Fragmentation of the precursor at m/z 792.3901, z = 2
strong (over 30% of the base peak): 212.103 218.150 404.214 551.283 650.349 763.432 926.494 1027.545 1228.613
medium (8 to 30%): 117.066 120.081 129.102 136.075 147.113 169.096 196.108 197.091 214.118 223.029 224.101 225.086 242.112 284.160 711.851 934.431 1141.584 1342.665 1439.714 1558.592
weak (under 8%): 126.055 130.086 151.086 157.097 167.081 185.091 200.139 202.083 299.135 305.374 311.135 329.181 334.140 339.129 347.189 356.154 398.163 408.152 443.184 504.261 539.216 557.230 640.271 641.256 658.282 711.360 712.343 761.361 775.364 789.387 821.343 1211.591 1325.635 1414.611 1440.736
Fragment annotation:
147.113 y1+ +K
218.150 y2+ +A
347.189 y3+ +E
404.214 y4+ +G
551.283 y5+ +F
650.349 y6+ +V
763.432 y7+ +I
926.494 y8+ +Y
1027.545 y9+ +T
1141.584 y10+ +N
1228.613 y11+ +S
1342.665 y12+ +N
1439.714 y13+ +P
242.112 b2+ +[+57.0215]-SP
356.154 b3+ +N
443.184 b4+ +S
557.230 b5+ +N
658.282 b6+ +T
821.343 b7+ +Y
934.431 b8+ +I
129.102 y1-H2O+
130.086 y1-NH3+
200.139 y2-H2O+
329.181 y3-H2O+
1211.591 y11-NH3+
1325.635 y12-NH3+
711.360 y13-H2O++
711.851 y13-NH3++
224.101 b2-H2O+
339.129 b3-NH3+
539.216 b5-H2O+
640.271 b6-H2O+
641.256 b6-NH3+
117.066 a1+
214.118 a2+
202.083 int(NS)
212.103 int(PN)
299.135 int(PNS)
334.140 int(FGE)
120.081 immonium F
136.075 immonium Y
Suggested sequence: [+57.0215]-SPNSNTYIVFGEAK (80%)

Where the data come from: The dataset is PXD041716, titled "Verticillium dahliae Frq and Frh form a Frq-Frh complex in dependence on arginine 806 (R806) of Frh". The material is from Verticillium dahliae JR2. Sample conditions: strain: JR2; material: mycelium; medium: simulated xylem medium; time: 2 days; extract: GFP pull-down eluate. Proteins were digested with trypsin. The mass spectrometer was Q Exactive HF. Fragment m/z values are singly charged equivalents where a charge could be assigned, and as recorded otherwise.